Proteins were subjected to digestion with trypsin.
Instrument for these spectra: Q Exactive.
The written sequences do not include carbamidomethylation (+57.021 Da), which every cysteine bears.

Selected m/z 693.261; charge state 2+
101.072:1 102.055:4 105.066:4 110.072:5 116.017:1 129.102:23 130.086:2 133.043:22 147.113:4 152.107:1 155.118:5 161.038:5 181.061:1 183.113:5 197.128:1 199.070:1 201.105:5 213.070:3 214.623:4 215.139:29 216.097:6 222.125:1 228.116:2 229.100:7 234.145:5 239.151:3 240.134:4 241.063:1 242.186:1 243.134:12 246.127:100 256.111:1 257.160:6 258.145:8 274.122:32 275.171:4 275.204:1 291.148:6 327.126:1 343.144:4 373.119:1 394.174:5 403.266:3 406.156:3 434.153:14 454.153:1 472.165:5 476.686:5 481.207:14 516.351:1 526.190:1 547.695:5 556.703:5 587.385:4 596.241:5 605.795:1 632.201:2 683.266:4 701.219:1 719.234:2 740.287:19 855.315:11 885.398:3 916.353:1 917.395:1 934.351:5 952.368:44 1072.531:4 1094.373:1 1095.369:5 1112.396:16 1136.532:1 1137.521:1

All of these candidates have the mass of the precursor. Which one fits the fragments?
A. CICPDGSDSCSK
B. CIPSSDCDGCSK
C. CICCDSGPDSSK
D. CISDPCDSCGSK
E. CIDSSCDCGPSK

Candidate A. Matched b and y ions stand at 13 for A, 6 for B, 8 for C, 7 for D and 5 for E.

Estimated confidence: firm
Annotation: 246.13 (a2+), 952.37 (y9+), 274.12 (b2+), 129.10 (y1-H2O+), 133.04 (a1+), 740.29 (y7+), 1112.40 (y10+), 434.15 (b3+), 481.21 (y4+), 855.32 (y8+), 547.70 (y10-H2O++), 934.35 (y9-H2O+), 556.70 (y10++), 1095.37 (y10-NH3+), 234.15 (y2+), 394.17 (y3+), 472.17 (internal-PDGSD), 476.69 (y9++), 147.11 (y1+), 683.27 (y6+), 406.16 (a3+), 130.09 (y1-NH3+), 256.11 (b2-H2O+), 373.12 (internal-CPD)
Probably co-isolated: LESQEDTHGDDM[+15.9949]DALKQK, 3+, precursor 692.64. Ions: 243.13 (b2+), 275.17 (y2+), 403.27 (y3+), 516.35 (y4+), 587.39 (y5+), 1136.53 (y10+)